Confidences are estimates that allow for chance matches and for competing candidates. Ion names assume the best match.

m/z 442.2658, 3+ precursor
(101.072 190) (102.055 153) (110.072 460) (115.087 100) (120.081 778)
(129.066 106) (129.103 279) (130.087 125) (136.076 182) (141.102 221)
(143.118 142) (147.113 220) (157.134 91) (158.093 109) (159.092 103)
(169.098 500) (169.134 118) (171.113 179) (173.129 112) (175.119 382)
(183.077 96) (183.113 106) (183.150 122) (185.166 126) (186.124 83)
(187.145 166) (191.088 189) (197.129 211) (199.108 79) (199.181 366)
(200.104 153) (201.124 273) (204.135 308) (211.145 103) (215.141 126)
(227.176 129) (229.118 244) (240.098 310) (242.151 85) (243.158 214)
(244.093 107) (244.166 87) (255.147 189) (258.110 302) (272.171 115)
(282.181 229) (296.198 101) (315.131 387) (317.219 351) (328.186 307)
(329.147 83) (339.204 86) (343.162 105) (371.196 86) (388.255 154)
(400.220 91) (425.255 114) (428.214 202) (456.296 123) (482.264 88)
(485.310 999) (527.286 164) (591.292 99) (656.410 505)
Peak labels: 101.072 imm(Q), 129.103 y1-H2O, 130.087 y1-NH3, 147.113 y1, 183.077 b2-NH3, 186.124 y2-H2O, 200.104 b2, 204.135 y2, 242.151 internal ALG, 243.158 y5^2, 282.181 internal IPA, 315.131 b3, 317.219 y3, 328.186 internal DLV, 339.204 internal PALG, 388.255 y4, 400.220 a4, 428.214 b4, 485.310 y5, 527.286 b5
Candidate: AQDLVVTIPALGK (prob. 99%)
Modified residues: none | Formula: C60H105N15O18 | Theoretical neutral mass: 1323.7762 Da | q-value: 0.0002 | Source protein: Adenylate kinase (adk, A0ABY3Z3L6) | Species: Streptomyces rimosus | Precursor neutral mass: 1323.776 Da | Residues whose order the peaks leave open: A1-Q2, V6-I8

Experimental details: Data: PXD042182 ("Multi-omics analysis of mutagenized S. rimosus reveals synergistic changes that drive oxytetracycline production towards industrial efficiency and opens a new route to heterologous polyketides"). Species sampled: Streptomyces rimosus subsp. rimosus. Experimental condition: material: cells. Proteolysis: trypsin. Which instrument? Q Exactive HF. Multiply charged fragments may be listed at their singly charged m/z, since the data were charge-deconvoluted.